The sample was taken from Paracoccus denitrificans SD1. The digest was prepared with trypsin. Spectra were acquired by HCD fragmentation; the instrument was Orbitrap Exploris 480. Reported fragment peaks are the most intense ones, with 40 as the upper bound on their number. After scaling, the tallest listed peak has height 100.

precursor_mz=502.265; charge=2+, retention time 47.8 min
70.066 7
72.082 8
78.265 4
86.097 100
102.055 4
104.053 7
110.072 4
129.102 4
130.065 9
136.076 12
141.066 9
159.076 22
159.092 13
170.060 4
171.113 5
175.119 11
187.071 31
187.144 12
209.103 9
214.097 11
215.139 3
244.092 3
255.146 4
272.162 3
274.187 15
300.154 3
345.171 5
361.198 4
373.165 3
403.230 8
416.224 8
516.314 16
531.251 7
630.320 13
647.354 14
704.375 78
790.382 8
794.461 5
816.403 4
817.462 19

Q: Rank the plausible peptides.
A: GEIGMIEVR
How sure: almost certain

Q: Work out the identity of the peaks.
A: [(72.082, "Imm-V"), (86.097, "Imm-L/I"), (102.055, "Imm-E"), (104.053, "Imm-M"), (159.076, "a2"), (171.113, "int. IG"), (175.119, "y1"), (187.071, "b2"), (272.162, "a3"), (274.187, "y2"), (300.154, "b3"), (403.230, "y3"), (516.314, "y4"), (647.354, "y5"), (704.375, "y6"), (817.462, "y7")]